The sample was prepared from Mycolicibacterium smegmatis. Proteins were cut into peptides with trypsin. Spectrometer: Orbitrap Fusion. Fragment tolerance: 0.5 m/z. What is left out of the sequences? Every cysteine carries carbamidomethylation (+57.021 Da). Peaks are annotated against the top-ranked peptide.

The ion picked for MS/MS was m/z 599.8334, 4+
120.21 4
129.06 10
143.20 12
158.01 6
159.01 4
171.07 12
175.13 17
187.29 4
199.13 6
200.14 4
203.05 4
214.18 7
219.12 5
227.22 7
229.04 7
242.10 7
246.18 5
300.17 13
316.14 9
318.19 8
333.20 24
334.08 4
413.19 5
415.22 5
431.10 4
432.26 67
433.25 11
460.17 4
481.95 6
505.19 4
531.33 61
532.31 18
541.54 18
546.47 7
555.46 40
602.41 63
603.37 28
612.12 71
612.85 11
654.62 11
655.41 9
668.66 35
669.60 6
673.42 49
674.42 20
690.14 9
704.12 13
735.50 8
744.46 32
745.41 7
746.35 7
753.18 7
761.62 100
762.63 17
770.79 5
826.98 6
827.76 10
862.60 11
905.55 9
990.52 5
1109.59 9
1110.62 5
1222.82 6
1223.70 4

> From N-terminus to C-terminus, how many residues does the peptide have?
Residues: 23.

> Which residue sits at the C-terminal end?
Arginine (R)

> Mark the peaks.
175.13 = y1 +R; 246.18 = y2 +A; 333.20 = y3 +S; 432.26 = y4 +V; 531.33 = y5 +V; 602.41 = y6 +A; 673.42 = y7 +A; 744.46 = y8 +A; 990.52 = y10 +DM; 746.35 = y15^2+; 242.10 = b2 +KI; 735.50 = b6; 905.55 = b8 +GL; 481.95 = b9^2+ +G; 1109.59 = b10 +F; 555.46 = b10^2+; 1222.82 = b11 +L; 612.12 = b11^2+; 668.66 = b12^2+ +L; 704.12 = b13^2+ +A; 761.62 = b14^2+ +D; 826.98 = b15^2+ +M; 862.60 = b16^2+ +A; 316.14 = y3-NH3; 415.22 = y4-NH3; 214.18 = a2; 120.21 = imm(F); 433.25 = y4 iso1; 532.31 = y5 iso1; 603.37 = y6 iso1; 674.42 = y7 iso1; 745.41 = y8 iso1; 1110.62 = b10 iso1; 1223.70 = b11 iso1

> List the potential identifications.
  KIIDHQGLGFLLADMAAAVVSAR (prob. 0.99)

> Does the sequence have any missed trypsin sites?
missed=1; after K1.

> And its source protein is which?
Acyl-CoA dehydrogenase (MSMEG_0108, A0QNN6), residues 274 to 296.

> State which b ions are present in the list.
b2, b6, b8, b9, b10, b11, b12, b13, b14, b15 and b16.

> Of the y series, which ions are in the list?
y1, y2, y3, y4, y5, y6, y7, y8, y10 and y15.